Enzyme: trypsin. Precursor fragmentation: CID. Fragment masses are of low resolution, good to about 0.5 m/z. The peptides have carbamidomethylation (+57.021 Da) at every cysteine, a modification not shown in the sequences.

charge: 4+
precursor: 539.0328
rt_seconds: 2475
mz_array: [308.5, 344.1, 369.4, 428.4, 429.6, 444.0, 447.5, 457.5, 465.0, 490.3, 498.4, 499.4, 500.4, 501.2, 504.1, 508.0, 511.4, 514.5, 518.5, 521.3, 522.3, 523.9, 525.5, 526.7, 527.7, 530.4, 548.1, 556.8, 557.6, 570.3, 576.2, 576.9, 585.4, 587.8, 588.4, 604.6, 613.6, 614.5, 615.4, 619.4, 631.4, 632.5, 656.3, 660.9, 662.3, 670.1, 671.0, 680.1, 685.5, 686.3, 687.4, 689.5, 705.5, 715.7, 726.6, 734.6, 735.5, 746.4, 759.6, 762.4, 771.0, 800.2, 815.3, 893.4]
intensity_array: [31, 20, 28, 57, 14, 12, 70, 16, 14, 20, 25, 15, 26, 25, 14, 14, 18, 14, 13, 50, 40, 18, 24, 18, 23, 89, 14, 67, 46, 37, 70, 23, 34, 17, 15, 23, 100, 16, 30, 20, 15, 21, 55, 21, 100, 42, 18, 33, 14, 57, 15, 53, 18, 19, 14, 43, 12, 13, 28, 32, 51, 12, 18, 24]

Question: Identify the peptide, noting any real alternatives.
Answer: VRGDAHSYLLILETSEGHR, probability 99%

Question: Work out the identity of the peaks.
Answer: 369.4 = y3 | 498.4 = y4 | 585.4 = y5 | 686.3 = y6 | 815.3 = y7 | 521.3 = y9++ | 759.6 = y13++ | 576.2 = y15+++ | 428.4 = b4 | 444.0 = b8++ | 500.4 = b9++ | 556.8 = b10++ | 613.6 = b11++ | 670.1 = b12++ | 734.6 = b13++ | 893.4 = b16++ | 705.5 = b7-H2O | 429.6 = b4 iso1 | 687.4 = y6 iso1